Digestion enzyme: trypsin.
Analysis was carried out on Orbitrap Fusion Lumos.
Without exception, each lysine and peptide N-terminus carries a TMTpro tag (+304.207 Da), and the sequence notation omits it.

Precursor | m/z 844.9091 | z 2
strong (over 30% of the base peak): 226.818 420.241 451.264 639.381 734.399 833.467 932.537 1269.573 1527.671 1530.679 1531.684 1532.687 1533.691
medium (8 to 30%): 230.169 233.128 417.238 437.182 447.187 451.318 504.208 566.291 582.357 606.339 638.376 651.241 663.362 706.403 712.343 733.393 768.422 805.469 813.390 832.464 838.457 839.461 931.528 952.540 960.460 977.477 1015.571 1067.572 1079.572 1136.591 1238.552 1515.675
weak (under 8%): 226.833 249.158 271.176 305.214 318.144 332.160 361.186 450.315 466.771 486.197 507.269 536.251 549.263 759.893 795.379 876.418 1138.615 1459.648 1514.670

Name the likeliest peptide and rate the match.
DYETFYDYLR (confidence 99%)

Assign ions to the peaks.
451.264 -> y3, 1269.573 -> y9, 420.241 -> b1, 1238.552 -> b7, 977.477 -> y7, 712.343 -> b3, 813.390 -> b4, 960.460 -> b5, 566.291 -> y4, 795.379 -> b4-H2O, 305.214 -> tag ion, 876.418 -> y6, 271.176 -> y2-NH3, 549.263 -> y4-NH3
Probable second peptide in the scan: DSVGAVVM[+15.9949]GPYADLAEGMK [z=3] - 451.318 -> y1, 507.269 -> b2, 582.357 -> y2, 606.339 -> b3, 639.381 -> y3, 663.362 -> b4, 734.399 -> b5, 768.422 -> y4, 833.467 -> b6, 839.461 -> y5, 932.537 -> b7, 952.540 -> y6, 1067.572 -> y7, 1079.572 -> b8, 1136.591 -> b9